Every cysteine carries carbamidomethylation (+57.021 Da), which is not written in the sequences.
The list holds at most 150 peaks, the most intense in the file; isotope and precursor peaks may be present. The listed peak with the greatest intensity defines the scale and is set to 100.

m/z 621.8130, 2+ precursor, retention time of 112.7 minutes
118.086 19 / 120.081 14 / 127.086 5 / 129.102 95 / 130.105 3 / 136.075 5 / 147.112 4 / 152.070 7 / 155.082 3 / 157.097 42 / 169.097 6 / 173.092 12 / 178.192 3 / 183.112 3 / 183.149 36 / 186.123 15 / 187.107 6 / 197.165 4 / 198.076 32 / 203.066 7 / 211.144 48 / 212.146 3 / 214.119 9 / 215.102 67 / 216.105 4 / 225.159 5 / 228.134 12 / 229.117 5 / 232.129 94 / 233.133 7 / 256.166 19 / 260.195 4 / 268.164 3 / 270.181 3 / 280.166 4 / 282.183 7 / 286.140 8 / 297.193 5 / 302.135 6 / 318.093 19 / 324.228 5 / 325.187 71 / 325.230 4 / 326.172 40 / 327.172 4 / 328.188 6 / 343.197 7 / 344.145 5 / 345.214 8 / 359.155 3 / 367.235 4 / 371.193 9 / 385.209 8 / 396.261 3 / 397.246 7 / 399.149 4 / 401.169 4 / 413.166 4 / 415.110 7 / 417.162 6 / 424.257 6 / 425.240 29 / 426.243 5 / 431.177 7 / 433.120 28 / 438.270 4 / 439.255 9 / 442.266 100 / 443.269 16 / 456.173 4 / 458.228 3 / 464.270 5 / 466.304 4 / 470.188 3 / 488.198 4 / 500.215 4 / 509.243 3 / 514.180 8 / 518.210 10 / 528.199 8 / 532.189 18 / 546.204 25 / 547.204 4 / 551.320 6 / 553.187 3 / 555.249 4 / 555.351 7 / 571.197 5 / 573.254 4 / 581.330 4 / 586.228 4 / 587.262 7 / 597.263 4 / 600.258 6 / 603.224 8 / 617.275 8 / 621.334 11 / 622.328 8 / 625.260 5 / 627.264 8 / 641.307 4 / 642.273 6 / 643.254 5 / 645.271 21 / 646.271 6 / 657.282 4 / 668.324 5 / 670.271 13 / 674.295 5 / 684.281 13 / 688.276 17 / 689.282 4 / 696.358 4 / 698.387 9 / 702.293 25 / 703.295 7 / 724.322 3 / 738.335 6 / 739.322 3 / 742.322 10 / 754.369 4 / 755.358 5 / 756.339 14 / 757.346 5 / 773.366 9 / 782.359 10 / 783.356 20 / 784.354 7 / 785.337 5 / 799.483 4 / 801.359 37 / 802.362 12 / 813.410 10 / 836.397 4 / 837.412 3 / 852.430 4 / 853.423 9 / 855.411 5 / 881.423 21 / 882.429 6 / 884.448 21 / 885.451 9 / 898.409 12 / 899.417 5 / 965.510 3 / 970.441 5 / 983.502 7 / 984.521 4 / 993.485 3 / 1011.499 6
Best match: GVVDSDDLPLNV [very high, 99%]
Modified residues: none; Elemental formula: C53H87N13O21; Precursor error: -2.0 ppm; Share of listed intensity explained: 61%; Cleavages seen: 10 of 11; Protein match: Endoplasmin (HSP90B1, P14625); Protein positions: 435-446; Species: Homo sapiens; Neutral mass: 1241.611 Da; Specificity: one end was not made by the enzyme; Residues the ladder does not order: G1-V2
Annotation: 118.086 (y1); 232.129 (y2); 345.214 (y3); 442.266 (y4); 555.351 (y5); 157.097 (b2); 256.166 (b3); 371.193 (b4); 458.228 (b5); 573.254 (b6); 688.276 (b7); 801.359 (b8); 898.409 (b9); 1011.499 (b10); 214.119 (y2-H2O); 215.102 (y2-NH3); 328.188 (y3-NH3); 424.257 (y4-H2O); 425.240 (y4-NH3); 855.411 (y8-NH3); 970.441 (y9-NH3); 670.271 (b7-H2O); 783.356 (b8-H2O); 993.485 (b10-H2O); 129.102 (a2); 343.197 (a4); 773.366 (a8); 983.502 (a10); 183.149 (int(LP-CO)); 203.066 (int(DS)); 211.144 (int(LP)); 228.134 (int(LN)); 229.117 (int(DL)); 302.135 (int(VDS)); 318.093 (int(DSD)); 324.228 (int(LPL)); 325.187 (int(PLN)); 326.172 (int(DLP)); 344.145 (int(DDL)); 417.162 (int(VDSD)); 431.177 (int(SDDL)); 433.120 (int(DSDD)); 438.270 (int(LPLN)); 439.255 (int(DLPL)); 130.105 (a2 M+1); 212.146 (int(LP) M+1); 216.105 (y2-NH3 M+1); 233.133 (y2 M+1); 327.172 (int(DLP) M+1); 426.243 (y4-NH3 M+1); 443.269 (y4 M+1); 689.282 (b7 M+1); 784.354 (b8-H2O M+1); 802.362 (b8 M+1); 899.417 (b9 M+1)

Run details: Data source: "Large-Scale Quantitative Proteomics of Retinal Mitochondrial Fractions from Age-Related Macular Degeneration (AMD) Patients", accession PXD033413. Sample organism: Homo sapiens. Recorded for this sample: material: retinal pigment epithelium, organelle-enriched fraction; clinical group: early AMD (Minnesota Grading System stage 2). Cleaved with trypsin. The mass spectrometer was Orbitrap Fusion Lumos.